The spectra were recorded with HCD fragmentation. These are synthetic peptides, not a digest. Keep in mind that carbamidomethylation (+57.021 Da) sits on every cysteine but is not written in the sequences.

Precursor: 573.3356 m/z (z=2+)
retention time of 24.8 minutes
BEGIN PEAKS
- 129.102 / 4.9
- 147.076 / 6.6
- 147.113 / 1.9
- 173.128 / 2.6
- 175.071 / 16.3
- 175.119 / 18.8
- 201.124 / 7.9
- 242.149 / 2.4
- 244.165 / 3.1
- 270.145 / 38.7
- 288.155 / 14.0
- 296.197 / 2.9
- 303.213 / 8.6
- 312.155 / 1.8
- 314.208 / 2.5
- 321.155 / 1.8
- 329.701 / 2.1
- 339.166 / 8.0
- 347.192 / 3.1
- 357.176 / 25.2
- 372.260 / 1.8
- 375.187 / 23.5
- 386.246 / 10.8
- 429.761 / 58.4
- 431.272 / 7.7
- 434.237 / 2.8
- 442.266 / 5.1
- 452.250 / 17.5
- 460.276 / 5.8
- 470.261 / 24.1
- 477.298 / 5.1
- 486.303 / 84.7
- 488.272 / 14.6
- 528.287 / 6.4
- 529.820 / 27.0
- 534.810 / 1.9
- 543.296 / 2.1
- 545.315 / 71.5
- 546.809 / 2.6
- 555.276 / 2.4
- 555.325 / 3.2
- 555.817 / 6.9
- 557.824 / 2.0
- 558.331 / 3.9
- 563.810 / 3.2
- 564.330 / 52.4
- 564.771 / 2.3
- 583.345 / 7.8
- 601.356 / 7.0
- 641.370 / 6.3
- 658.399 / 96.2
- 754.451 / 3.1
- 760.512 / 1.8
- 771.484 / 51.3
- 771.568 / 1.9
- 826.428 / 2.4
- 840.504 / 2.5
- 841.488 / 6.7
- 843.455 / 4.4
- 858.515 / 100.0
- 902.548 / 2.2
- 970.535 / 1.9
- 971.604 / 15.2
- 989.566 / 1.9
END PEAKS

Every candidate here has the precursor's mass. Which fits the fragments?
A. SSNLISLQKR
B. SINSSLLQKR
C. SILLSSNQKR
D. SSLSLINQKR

The answer is D, SSLSLINQKR.

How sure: almost certain
Ion assignments: y7+ at 858.515, y5+ at 658.399, y8++ at 486.303, y4+ at 545.315, y7++ at 429.761, precursor-H2O++ at 564.330, y6+ at 771.484, b3-H2O+ at 270.145, y9++ at 529.820, b4-H2O+ at 357.176, b5-H2O+ at 470.261, b4+ at 375.187, y1+ at 175.119, b2+ at 175.071, y8+ at 971.604, b5+ at 488.272, b3+ at 288.155, y6++ at 386.246, y2+ at 303.213, int SL at 201.124, b6-H2O+ at 583.345, y3+ at 431.272, b6+ at 601.356, y7-NH3+ at 841.488, a2+ at 147.076, y4-NH3+ at 528.287, y5-NH3+ at 641.370, a5+ at 460.276, y8-H2O++ at 477.298, b8+ at 843.455, a4+ at 347.192, y6-NH3+ at 754.451, int LSL-H2O at 296.197, int SL-CO at 173.128, y7-H2O+ at 840.504, int LSL at 314.208, b8-NH3+ at 826.428, y5++ at 329.701